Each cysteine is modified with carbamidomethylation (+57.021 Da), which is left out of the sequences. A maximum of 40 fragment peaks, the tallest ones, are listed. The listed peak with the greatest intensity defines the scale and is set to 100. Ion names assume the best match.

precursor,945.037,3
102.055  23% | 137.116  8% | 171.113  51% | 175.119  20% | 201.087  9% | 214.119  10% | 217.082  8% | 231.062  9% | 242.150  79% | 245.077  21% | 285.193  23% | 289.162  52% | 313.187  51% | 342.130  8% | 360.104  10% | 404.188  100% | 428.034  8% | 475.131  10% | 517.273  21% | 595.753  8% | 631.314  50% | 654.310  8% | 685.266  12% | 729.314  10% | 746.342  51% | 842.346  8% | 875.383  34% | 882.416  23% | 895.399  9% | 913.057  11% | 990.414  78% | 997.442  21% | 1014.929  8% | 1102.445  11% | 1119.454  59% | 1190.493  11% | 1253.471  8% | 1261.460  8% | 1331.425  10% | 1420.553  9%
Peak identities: 404.188 = y3, 242.150 = b3, 990.414 = y8, 1119.454 = y9, 289.162 = y2, 171.113 = b2, 746.342 = y6, 313.187 = b4, 631.314 = y5, 875.383 = y7, 102.055 = immonium E, 285.193 = a4, 882.416 = b9, 997.442 = b10, 517.273 = y4, 245.077 = DE internal, 175.119 = y1, 685.266 = PDEDLD internal, 1190.493 = y10, 475.131 = DDED internal, 214.119 = AAA internal, 360.104 = DED internal, 729.314 = y6-NH3, 1420.553 = y12, 201.087 = AE internal, 231.062 = DD internal, 654.310 = b7, 342.130 = PDE internal, 217.082 = DE-CO internal, 595.753 = y10^2+
Call: VAAAPDEDLDGDDEDDAEDEN(+0.98)NIDNR
Conf.: highly likely, 95%
Competing matches: none
Bond coverage: 17 of 25
Protein match: EKC/KEOPS complex subunit GON7 (GON7, Q9BXV9)
Position in protein: 60-85
Precursor neutral mass: 2832.089 Da
Residues whose order the peaks leave open: V1-A2, P5-E7, D8-L9, G11-E14

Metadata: Sample organism: Homo sapiens. Conditions of this sample: material: cells; strain: 143B.TK- and its rho0 derivative (mixed); method: SILAC labelling, Q Exactive; silac mix: rho0 cells versus parental 143B.TK- cells; extract: TiO2 phosphopeptide enrichment. Digest: trypsin. Method used for fragmentation: HCD.